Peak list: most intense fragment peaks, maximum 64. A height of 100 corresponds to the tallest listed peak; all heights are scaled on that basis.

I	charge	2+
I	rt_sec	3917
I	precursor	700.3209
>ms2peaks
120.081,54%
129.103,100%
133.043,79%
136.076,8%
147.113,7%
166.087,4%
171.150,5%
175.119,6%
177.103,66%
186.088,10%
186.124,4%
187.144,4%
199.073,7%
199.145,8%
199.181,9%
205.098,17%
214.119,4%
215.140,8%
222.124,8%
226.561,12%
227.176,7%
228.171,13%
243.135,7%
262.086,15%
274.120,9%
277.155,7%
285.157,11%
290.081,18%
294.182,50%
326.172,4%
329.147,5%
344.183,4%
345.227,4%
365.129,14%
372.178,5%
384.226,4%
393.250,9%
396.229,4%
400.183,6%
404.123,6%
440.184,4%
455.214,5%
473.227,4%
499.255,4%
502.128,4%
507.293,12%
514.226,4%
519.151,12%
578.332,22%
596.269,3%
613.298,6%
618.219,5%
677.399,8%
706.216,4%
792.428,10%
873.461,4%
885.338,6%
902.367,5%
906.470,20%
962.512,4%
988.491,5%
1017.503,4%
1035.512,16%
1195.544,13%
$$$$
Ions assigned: {"166.087": "y1+", "294.182": "y2+", "393.250": "y3+", "507.293": "y4+", "578.332": "y5+", "677.399": "y6+", "792.428": "y7+", "906.470": "y8+", "1035.512": "y9+", "1195.544": "y10+", "205.098": "b2+", "365.129": "b3+", "277.155": "y2-NH3+", "1017.503": "y9-H2O+", "706.216": "b6-NH3+", "177.103": "a2+", "186.088": "AN internal", "186.124": "NV-CO internal", "214.119": "NV internal", "228.171": "VK internal", "262.086": "C(cam)E-CO internal", "285.157": "VAN internal", "290.081": "C(cam)E internal", "329.147": "NDV internal", "384.226": "VANV internal", "400.183": "NDVA internal", "404.123": "C(cam)EN internal", "519.151": "C(cam)END internal", "120.081": "F immonium", "133.043": "C(cam) immonium"}
Hits:
- GFC(cam)ENDVANVKF [99%]
Chemical formula: C61H90N16O20S
Calculated mass: 1398.6238 Da
Mass error: +2.5 ppm
Intensity explained: 65%
From protein: Sulfur relay protein TusB/DsrH (Ferpe_0827, H9UBQ0)
Cleavage: one end was not made by the enzyme
Residues whose order the peaks leave open: G1-F2

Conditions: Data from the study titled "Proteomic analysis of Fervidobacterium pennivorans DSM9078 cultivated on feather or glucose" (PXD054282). Organism(s): Fervidobacterium pennivorans DSM 9078. The digest was prepared with trypsin. The mass spectrometer used for acquisition was Orbitrap Exploris 480.